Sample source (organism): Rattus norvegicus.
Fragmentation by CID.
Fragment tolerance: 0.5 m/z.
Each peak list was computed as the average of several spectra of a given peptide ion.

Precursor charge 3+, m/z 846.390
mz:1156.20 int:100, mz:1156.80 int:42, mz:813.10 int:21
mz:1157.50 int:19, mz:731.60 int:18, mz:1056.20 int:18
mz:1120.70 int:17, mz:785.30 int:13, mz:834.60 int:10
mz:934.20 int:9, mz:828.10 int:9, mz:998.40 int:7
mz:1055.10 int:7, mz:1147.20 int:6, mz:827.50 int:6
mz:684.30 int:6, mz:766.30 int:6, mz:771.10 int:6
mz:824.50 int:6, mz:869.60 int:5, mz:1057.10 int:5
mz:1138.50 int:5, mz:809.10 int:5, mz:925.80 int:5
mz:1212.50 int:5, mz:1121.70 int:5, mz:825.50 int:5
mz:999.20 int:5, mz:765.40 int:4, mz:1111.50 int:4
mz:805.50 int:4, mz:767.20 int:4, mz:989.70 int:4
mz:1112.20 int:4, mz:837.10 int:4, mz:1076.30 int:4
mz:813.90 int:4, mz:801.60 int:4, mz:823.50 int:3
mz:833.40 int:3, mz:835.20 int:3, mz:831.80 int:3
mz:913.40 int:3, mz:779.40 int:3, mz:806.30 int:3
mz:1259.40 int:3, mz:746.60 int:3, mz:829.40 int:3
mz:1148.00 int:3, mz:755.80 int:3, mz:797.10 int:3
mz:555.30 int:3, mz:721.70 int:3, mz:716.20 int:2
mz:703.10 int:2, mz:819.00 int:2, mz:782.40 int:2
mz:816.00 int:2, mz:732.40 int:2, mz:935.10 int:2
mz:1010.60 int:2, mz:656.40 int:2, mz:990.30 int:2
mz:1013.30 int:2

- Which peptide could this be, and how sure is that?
  LLAEDEELYGDFEDLETGDVHK (prob. 0.99)

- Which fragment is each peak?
  555.30 is y5; 656.40 is y6; 731.60 is y13^2; 785.30 is y7; 813.10 is y14^2; 913.40 is b8; 934.20 is y16^2; 1056.20 is y18^2; 1120.70 is y19^2; 1156.20 is y20^2

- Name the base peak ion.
  The identity of the m/z 1156.20 peak is y20^2: the last 20 residues (AEDEELYGDFEDLETGDVHK), charge 2+.

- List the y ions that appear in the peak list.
  y5, y6, y7, y13, y14, y16, y18, y19 and y20.

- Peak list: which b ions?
  b8.